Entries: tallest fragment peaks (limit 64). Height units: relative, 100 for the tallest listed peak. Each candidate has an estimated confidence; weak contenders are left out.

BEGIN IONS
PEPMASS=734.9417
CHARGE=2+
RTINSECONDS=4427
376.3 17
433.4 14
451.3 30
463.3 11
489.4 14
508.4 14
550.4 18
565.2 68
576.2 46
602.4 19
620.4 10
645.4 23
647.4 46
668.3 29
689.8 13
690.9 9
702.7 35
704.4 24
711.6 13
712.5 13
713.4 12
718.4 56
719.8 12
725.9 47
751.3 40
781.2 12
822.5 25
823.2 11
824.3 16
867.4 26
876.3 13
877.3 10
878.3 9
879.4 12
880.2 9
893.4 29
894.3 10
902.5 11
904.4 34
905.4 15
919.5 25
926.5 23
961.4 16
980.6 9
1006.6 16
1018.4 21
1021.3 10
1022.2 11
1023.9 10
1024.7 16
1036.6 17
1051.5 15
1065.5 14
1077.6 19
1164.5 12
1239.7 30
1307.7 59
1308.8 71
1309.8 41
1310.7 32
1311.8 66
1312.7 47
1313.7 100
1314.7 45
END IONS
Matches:
#1 (tmtpro)-SALAAWGGK(tmtpro): near certain
Modifications: a TMTpro tag on the N-terminus and a TMTpro tag on K9; Calculated mass: 1467.8695 Da; Precursor mass error: -0.4 ppm; Explained intensity: 35%; Bond coverage: 8 of 8; Species: Mus musculus; Peptide ends: one end was not made by the enzyme; Stretches of unproven order: none
What each peak is: {"y4++": 376.3, "y1": 451.3, "b2": 463.3, "y2": 508.4, "y3": 565.2, "b3": 576.2, "b4": 647.4, "b5": 718.4, "precursor-H2O++": 725.9, "y4": 751.3, "y5": 822.5, "y6": 893.4, "y6 13C": 894.3, "b6": 904.4, "b6 13C": 905.4, "b7": 961.4, "y7": 1006.6, "b8": 1018.4, "y8": 1077.6}

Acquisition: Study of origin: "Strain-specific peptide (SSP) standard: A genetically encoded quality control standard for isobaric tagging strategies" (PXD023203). Taxonomy: Mus musculus. Experimental condition: material: liver; mixed channels: liver from 8 mouse strains (129S1/SvImJ, A/J, C57BL/6J, CAST/EiJ, NOD/ShiLtJ, NZO/HlLtJ, PWK/PhJ, WSB/EiJ). The sample was digested using trypsin. These are CID spectra acquired on Orbitrap Eclipse. Fragment m/z values are accurate only to about 0.5.